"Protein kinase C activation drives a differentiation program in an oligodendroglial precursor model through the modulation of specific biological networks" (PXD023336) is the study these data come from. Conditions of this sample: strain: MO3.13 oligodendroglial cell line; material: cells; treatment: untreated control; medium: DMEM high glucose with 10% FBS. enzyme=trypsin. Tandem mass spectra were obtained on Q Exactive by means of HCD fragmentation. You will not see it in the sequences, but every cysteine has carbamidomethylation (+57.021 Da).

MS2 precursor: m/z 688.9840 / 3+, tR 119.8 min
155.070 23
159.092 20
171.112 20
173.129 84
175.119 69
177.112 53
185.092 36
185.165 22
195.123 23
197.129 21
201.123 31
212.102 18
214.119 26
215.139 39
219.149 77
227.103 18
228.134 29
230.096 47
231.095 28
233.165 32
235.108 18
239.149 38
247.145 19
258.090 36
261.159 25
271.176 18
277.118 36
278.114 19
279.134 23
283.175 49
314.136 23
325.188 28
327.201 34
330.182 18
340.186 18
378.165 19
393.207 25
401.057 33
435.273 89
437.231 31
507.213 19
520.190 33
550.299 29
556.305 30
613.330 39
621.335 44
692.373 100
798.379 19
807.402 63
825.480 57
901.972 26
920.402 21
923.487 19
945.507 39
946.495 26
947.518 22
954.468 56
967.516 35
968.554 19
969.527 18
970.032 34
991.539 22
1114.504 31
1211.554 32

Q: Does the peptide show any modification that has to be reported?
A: No modifications to list.

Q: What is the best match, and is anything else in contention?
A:
#1 FVTTEFEPCFDAADFIR	near certain

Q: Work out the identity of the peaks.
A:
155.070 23 unknown
159.092 20 unknown
171.112 20 unknown
173.129 84 unknown
175.119 69 y(1)
177.112 53 unknown
185.092 36 unknown
185.165 22 unknown
195.123 23 unknown
197.129 21 unknown
201.123 31 unknown
212.102 18 unknown
214.119 26 unknown
215.139 39 unknown
219.149 77 a(2)
227.103 18 unknown
228.134 29 unknown
230.096 47 unknown
231.095 28 unknown
233.165 32 unknown
235.108 18 unknown
239.149 38 unknown
247.145 19 b(2)
258.090 36 unknown
261.159 25 unknown
271.176 18 y(2)-17
277.118 36 unknown
278.114 19 unknown
279.134 23 unknown
283.175 49 unknown
314.136 23 unknown
325.188 28 unknown
327.201 34 unknown
330.182 18 b(3)-18
340.186 18 unknown
378.165 19 TEF internal
393.207 25 unknown
401.057 33 unknown
435.273 89 y(3)
437.231 31 unknown
507.213 19 TEFE internal
520.190 33 PCFD internal
550.299 29 y(4)
556.305 30 unknown
613.330 39 unknown
621.335 44 y(5)
692.373 100 y(6)
798.379 19 unknown
807.402 63 y(7)
825.480 57 unknown
901.972 26 unknown
920.402 21 unknown
923.487 19 unknown
945.507 39 unknown
946.495 26 unknown
947.518 22 unknown
954.468 56 y(8)
967.516 35 unknown
968.554 19 unknown
969.527 18 unknown
970.032 34 unknown
991.539 22 unknown
1114.504 31 y(9)
1211.554 32 y(10)

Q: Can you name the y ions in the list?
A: y1, y3, y4, y5, y6, y7, y8, y9 and y10.

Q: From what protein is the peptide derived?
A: Glycine amidinotransferase, mitochondrial (GATM, P50440), residues 244 to 260.